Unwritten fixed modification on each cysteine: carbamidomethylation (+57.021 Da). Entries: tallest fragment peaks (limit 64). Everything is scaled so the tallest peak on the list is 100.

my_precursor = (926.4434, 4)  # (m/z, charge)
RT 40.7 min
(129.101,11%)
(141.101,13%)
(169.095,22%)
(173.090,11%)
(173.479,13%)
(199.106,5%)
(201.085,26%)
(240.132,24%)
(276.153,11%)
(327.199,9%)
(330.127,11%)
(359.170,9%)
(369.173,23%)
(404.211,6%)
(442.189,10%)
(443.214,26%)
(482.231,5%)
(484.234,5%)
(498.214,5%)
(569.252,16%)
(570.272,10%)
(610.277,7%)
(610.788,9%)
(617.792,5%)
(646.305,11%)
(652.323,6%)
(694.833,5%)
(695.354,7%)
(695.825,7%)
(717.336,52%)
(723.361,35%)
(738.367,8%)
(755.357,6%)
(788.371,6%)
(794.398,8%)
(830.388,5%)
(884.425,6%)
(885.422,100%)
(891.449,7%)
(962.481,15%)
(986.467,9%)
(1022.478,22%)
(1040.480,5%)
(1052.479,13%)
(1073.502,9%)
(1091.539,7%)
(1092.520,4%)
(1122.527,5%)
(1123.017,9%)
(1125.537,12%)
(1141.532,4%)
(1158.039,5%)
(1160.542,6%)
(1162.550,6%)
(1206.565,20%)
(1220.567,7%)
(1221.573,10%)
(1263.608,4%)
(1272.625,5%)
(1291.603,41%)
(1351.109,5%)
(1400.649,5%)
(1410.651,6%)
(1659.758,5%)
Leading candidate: AEEPAAPKEEPAAPAAEPTKPTEETSSTPAPSEQKE
Estimated probability: 99%
Source protein: MARCKS-related-like protein (ROHU_036865, A0A498LYF0)
Residues: 172-207
Taxon: Labeo rohita
Residues the ladder does not order: A1-E2, P4-A5, P7-K8, P11-A12, A16-E17, P18-E24, P31-E33, K35-E36
Ions assigned: PA-CO internal (141.101), PA internal (169.095), a(2) (173.090), PT internal (199.106), b(2) (201.085), PAA internal (240.132), y(2) (276.153), PTK internal (327.199), b(3) (330.127), y(6)²⁺ (359.170), EPAA internal (369.173), y(3) (404.211), PSEQ internal (442.189), y(8)²⁺ (443.214), PKEE internal (484.234), b(5) (498.214), b(6) (569.252), PAPSEQ internal (610.277), b(12)²⁺ (610.788), b(13)²⁺ (646.305), PKEEPA internal (652.323), b(14)²⁺ (694.833), y(6) (717.336), y(7) (788.371), b(8) (794.398), b(17)²⁺ (830.388), y(26)³⁺ (884.425), y(8) (885.422), y(9) (986.467), y(19)²⁺ (1022.478), b(10) (1052.479), y(10) (1073.502), y(21)²⁺ (1122.527), y(22)²⁺ (1158.039), y(11) (1160.542), y(23)²⁺ (1206.565), b(12) (1220.567), b(24)²⁺ (1221.573), a(13) (1263.608), b(13) (1291.603), b(28)-H2O²⁺ (1400.649), b(17) (1659.758)

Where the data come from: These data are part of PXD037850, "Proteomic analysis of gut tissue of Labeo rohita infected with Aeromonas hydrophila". Source species: Labeo rohita. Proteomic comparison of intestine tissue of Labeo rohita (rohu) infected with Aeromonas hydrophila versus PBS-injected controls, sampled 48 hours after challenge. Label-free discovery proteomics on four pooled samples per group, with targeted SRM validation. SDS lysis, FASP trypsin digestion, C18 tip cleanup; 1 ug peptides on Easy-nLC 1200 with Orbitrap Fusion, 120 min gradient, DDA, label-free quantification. Sample conditions: material: intestine tissue; treatment: vehicle (PBS injection); time: 48 hours post infection. Proteolysis was carried out with trypsin. The instrument in this experiment was Orbitrap Fusion; ions were fragmented by HCD.